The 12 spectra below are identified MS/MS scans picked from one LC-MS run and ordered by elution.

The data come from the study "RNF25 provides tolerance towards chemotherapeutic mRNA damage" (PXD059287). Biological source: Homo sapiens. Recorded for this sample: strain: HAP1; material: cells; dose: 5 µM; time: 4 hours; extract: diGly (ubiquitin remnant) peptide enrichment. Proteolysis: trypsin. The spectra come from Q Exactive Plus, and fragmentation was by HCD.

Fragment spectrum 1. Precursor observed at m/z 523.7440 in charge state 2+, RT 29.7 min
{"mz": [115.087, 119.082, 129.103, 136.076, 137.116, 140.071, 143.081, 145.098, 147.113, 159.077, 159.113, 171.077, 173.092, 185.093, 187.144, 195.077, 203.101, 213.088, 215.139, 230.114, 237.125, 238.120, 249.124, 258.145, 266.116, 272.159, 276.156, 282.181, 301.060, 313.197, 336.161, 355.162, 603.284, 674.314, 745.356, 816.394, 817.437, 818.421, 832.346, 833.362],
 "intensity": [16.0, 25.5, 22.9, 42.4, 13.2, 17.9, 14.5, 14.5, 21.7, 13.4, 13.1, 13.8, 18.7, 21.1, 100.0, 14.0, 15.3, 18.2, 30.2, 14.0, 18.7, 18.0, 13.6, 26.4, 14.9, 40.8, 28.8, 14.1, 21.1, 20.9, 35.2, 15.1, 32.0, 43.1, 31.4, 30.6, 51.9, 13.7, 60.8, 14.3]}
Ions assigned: 674.314: y5, 603.284: y4, 745.356: y6, 816.394: y7, 276.156: y2, 258.145: y2-H2O, 129.103: y1-H2O, 147.113: y1, 213.088: b2-H2O, 203.101: a2, 355.162: b4-H2O
Call: ETAAAC[+125.0477]VEK
Match confidence: probable, 90%
Taxon: Homo sapiens

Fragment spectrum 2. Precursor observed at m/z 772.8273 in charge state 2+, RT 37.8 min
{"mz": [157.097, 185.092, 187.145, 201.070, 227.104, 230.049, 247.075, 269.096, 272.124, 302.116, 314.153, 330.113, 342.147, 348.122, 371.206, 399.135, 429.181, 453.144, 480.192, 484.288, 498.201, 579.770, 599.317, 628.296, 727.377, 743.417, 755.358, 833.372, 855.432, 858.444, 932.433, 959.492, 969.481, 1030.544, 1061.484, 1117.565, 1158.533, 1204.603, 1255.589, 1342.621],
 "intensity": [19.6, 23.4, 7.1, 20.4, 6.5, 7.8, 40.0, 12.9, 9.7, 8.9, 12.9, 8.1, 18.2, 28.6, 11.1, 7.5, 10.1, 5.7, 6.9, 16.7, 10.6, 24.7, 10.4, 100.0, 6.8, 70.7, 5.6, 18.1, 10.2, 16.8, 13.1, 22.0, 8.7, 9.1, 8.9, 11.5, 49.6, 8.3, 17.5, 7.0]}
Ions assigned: 247.075: y1, 348.122: y2, 484.288: b3, 371.206: b2, 599.317: b4, 855.432: b6, 969.481: b7, 330.113: y2-H2O, 727.377: b5
Call: K[+114.0429]QIDQQNC[+125.0477]TC[+125.0477]
Match confidence: probable, 90%
Taxon: Homo sapiens
Further peaks fit a co-eluting peptide: TTSPPEVSGYSYEK (2+, m/z 772.86): 833.372: y7, 932.433: y8, 1061.484: y9, 1158.533: y10, 1255.589: y11, 1342.621: y12

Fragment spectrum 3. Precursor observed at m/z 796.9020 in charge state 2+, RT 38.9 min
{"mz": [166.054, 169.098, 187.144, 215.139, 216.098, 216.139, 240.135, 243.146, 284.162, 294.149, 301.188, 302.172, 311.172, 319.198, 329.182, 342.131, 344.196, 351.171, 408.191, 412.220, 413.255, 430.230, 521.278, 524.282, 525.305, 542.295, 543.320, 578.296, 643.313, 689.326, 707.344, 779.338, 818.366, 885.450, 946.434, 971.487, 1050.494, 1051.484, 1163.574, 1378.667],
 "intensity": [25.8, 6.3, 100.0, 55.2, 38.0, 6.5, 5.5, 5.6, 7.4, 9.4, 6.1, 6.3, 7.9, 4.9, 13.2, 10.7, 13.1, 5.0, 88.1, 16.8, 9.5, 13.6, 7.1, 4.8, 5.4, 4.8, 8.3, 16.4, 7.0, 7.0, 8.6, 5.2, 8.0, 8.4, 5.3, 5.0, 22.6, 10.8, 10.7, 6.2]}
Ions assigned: 187.144: a2, 408.191: y2, 215.139: b2, 216.098: int(SQ), 166.054: y1, 1050.494: y8, 412.220: b4-H2O, 578.296: y4, 430.230: b4, 329.182: int(LSQ), 344.196: y2-CH4SO, 1163.574: y9, 413.255: int(GIK(gg)), 707.344: y5, 543.320: b5, 818.366: y6-NH3, 311.172: int(LSQ-H2O), 284.162: b3-H2O, 521.278: y3, 689.326: y5-H2O, 302.172: b3, 1378.667: y11, 525.305: b5-H2O, 946.434: y7-NH3, 542.295: int(EGIK(gg))
Call: TLSQLSQQEGIK(gg)M(ox)
Match confidence: confident, 99%
Taxon: Homo sapiens

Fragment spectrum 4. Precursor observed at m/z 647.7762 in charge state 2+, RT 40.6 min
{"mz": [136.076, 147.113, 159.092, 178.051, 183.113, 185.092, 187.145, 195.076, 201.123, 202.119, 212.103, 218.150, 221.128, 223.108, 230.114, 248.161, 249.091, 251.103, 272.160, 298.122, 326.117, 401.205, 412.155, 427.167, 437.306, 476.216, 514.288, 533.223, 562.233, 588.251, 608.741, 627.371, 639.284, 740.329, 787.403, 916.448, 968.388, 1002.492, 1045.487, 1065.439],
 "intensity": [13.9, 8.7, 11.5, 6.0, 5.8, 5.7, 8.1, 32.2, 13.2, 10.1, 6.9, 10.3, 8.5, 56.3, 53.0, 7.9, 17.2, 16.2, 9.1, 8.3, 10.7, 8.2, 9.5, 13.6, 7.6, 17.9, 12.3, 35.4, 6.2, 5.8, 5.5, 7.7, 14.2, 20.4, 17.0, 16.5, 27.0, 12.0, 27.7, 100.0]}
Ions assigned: 1065.439: y7, 230.114: b2, 533.223: y7(2+), 968.388: y6, 740.329: y5, 476.216: y3, 639.284: y4, 136.076: immonium Y, 427.167: int(PC[+125.0477]T), 326.117: int(PC[+125.0477]), 202.119: a2, 147.113: y1, 298.122: int(PC[+125.0477]-CO), 248.161: y2, 212.103: b2-H2O, 588.251: y8-H2O(2+)
Call: TQPC[+125.0477]TYC[+125.0477]TK
Match confidence: probable, 90%
Taxon: Homo sapiens

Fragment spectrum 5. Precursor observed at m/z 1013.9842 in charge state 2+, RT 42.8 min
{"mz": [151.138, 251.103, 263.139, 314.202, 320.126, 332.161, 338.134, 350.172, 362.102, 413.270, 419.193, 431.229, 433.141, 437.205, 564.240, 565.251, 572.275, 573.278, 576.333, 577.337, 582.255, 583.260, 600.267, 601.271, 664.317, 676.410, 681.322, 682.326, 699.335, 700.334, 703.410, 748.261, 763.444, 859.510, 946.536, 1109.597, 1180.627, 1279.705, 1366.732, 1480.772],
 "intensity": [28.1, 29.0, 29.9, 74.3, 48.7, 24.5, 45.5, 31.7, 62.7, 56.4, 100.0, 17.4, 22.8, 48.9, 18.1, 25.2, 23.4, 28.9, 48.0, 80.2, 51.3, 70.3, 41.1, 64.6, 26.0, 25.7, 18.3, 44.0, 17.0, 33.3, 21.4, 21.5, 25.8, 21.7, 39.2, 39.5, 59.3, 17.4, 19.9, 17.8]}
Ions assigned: 362.102: b3, 1180.627: y10, 1109.597: y9, 946.536: y8, 433.141: b4, 859.510: y7, 748.261: b7, 703.410: y5, 1366.732: y12, 1480.772: y13, 1279.705: y11
Call: (ac)-GDM(ox)ANNSVAYSGVK(gg)NSLK
Match confidence: probable, 95%
Taxon: Homo sapiens

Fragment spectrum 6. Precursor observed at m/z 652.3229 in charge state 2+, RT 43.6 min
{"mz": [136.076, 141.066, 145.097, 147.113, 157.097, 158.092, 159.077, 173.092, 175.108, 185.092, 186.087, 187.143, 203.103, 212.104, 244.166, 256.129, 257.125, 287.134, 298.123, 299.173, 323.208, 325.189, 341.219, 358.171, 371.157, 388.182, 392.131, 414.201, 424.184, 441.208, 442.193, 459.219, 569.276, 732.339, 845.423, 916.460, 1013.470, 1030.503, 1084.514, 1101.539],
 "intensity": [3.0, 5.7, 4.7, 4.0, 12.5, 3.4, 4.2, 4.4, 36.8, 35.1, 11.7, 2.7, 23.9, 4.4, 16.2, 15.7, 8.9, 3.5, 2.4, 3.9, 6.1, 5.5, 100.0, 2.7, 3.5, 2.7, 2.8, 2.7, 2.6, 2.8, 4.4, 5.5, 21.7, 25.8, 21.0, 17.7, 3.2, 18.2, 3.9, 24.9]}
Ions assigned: 341.219: y3, 175.108: a2, 185.092: b2-H2O, 732.339: y5, 1101.539: y9, 203.103: b2, 569.276: y4, 845.423: y6, 1030.503: y8, 916.460: y7, 244.166: y2, 256.129: b3-H2O, 186.087: int(AN), 257.125: int(ANA), 323.208: y3-H2O, 459.219: b5, 145.097: int(TA-CO), 442.193: b5-NH3, 173.092: int(TA), 147.113: y1, 299.173: int(NAI), 1084.514: y9-NH3, 287.134: int(TAN), 371.157: b4-NH3, 158.092: int(AN-CO), 1013.470: y8-NH3, 136.076: immonium Y, 441.208: b5-H2O, 358.171: int(TANA), 388.182: b4
Call: TTANAIYC[+125.0477]PPK
Match confidence: probable, 90%
Taxon: Homo sapiens

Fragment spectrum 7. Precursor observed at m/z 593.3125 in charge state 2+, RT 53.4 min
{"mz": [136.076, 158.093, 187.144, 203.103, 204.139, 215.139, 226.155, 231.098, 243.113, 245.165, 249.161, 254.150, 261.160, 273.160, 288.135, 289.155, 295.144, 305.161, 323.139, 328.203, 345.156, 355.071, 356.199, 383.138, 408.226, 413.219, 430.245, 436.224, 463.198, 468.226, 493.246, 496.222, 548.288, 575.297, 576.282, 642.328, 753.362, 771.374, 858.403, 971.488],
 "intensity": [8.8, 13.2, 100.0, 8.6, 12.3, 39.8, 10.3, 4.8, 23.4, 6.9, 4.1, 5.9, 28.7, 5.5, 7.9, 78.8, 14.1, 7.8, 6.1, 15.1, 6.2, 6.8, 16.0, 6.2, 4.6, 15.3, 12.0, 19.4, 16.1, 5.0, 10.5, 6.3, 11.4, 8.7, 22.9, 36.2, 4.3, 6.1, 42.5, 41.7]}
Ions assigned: 187.144: a2, 858.403: y7, 971.488: y8, 215.139: b2, 642.328: y5, 496.222: int(PC[+125.0477]GI), 383.138: int(PC[+125.0477]G), 771.374: y6, 753.362: y6-H2O
Call: TLISEPC[+125.0477]GIK
Match confidence: probable, 90%
Taxon: Homo sapiens

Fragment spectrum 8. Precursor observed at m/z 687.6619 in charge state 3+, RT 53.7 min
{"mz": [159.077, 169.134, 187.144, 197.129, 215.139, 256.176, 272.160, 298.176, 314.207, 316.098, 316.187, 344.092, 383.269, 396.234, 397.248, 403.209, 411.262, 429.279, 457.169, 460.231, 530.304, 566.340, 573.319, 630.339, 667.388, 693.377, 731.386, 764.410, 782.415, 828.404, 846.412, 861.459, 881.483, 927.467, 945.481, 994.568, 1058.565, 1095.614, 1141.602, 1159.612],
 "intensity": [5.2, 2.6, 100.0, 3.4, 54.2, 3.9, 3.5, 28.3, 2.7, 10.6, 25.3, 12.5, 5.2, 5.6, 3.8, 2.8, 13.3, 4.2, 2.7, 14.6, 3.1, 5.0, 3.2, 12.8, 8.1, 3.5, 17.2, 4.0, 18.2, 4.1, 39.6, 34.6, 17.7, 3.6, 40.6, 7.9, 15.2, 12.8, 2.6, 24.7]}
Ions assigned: 861.459: y7, 344.092: b2, 316.098: a2, 764.410: y6, 693.377: y5, 530.304: y4, 457.169: b3
Call: DC[+125.0477]LADVDTK[+114.0429]PAYQNLR
Match confidence: probable, 90%

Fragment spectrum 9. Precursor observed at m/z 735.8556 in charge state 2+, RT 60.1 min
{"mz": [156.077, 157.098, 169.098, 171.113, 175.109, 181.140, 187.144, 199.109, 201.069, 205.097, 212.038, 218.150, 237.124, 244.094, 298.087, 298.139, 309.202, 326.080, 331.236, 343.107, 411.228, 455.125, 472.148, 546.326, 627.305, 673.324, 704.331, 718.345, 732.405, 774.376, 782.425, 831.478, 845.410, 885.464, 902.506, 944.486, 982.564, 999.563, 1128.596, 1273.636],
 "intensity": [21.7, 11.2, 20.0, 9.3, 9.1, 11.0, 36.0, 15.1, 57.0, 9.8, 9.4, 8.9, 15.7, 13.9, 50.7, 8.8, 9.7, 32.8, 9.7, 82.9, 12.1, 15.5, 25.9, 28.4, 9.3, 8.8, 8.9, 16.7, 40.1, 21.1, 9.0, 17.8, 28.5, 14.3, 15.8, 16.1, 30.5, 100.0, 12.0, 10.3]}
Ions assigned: 999.563: y9, 343.107: b2, 201.069: a1, 732.405: y6, 326.080: b2-NH3, 546.326: y5, 472.148: b3, 169.098: int(PA), 831.478: y7, 902.506: y8, 455.125: b3-NH3, 244.094: int(NE), 1128.596: y10, 331.236: y3, 171.113: int(AV), 218.150: y2, 298.139: int(EPA)
Call: C[+125.0477]NEPAVWSQLAK
Match confidence: probable, 90%
Taxon: Homo sapiens

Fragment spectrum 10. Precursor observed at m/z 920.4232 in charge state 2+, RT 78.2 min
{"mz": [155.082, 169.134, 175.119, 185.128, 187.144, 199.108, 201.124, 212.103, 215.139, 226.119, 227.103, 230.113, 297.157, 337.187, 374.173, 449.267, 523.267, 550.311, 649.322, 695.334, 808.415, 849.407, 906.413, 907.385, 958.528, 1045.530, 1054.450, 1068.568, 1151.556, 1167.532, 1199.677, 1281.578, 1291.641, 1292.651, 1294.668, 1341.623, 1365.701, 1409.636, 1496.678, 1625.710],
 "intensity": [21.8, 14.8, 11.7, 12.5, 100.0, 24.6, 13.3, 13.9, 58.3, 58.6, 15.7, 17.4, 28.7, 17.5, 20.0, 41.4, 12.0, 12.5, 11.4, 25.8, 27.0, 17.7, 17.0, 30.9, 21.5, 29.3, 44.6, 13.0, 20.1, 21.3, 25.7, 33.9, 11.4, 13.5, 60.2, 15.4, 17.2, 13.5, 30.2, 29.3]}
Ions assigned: 187.144: a2, 215.139: b2, 1054.450: y6, 1281.578: y8, 907.385: y5, 1496.678: y10, 1625.710: y11, 1167.532: y7, 1409.636: y9, 175.119: y1
Call: TLESQNLFC[+125.0477]C[+125.0477]LYR
Match confidence: probable, 90%
Taxon: Homo sapiens

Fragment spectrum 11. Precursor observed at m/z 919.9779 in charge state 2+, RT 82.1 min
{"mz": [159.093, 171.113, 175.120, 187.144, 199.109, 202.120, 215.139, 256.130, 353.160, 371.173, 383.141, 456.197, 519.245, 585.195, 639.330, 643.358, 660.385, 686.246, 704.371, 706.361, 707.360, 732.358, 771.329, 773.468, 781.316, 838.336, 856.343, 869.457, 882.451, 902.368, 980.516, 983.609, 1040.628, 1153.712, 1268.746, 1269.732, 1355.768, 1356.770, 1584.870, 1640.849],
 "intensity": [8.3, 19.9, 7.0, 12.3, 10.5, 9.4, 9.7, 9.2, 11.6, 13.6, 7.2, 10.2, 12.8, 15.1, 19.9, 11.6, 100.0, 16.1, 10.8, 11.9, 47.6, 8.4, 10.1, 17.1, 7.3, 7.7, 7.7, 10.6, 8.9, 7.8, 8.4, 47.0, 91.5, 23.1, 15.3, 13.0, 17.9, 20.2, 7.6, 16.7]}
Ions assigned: 660.385: y5, 1040.628: y9, 983.609: y8, 1153.712: y10, 1356.770: y12 M+1, 171.113: a2, 1355.768: y12, 773.468: y6, 1640.849: y14, 686.246: b6, 1268.746: y11, 585.195: int(PGC[+125.0477]SD), 643.358: y5-NH3, 869.457: y15(2+), 199.109: b2, 256.130: b3, 838.336: b8-H2O, 781.316: b7-H2O, 383.141: int(PGC[+125.0477]), 175.120: y1
Call: TPGC[+125.0477]SDLGPLIPQFLR
Match confidence: probable, 90%
Taxon: Homo sapiens

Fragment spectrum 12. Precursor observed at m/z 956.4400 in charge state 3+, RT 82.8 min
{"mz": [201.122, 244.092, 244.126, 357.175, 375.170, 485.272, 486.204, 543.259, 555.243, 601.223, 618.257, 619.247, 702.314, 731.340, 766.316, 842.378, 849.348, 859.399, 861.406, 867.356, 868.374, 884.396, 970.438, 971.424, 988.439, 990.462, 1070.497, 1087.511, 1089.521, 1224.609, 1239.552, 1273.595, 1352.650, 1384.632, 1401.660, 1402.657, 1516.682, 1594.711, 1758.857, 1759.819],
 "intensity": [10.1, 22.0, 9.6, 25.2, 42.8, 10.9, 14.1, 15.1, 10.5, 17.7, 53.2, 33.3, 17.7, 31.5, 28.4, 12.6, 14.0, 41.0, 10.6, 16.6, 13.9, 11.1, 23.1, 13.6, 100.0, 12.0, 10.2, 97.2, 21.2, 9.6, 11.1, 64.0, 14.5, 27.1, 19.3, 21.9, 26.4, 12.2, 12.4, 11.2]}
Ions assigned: 988.439: y7, 1087.511: y8, 1273.595: y9, 618.257: y4, 375.170: y2, 859.399: y6, 619.247: b5, 731.340: y5, 766.316: b6, 1384.632: y10-NH3, 1516.682: y11, 357.175: int(LDQ), 970.438: y7-H2O, 244.092: y3-NH3(2+), 1402.657: b11-CH4SO, 1401.660: y10, 702.314: b6-CH4SO, 601.223: b5-H2O, 867.356: b7, 543.259: int(LDQW), 486.204: y3-H2O, 849.348: b7-H2O, 971.424: y7-NH3, 842.378: y6-NH3, 1594.711: b12, 485.272: int(K[+114.0429]EL), 555.243: b8(2+), 1070.497: y8-NH3, 1224.609: y18(2+)
Call: [+42.0106]-M[+15.9949]DDKAFTK[+114.0429]ELDQWVEQLNEC[+125.0477]K
Match confidence: probable, 90%
Taxon: Homo sapiens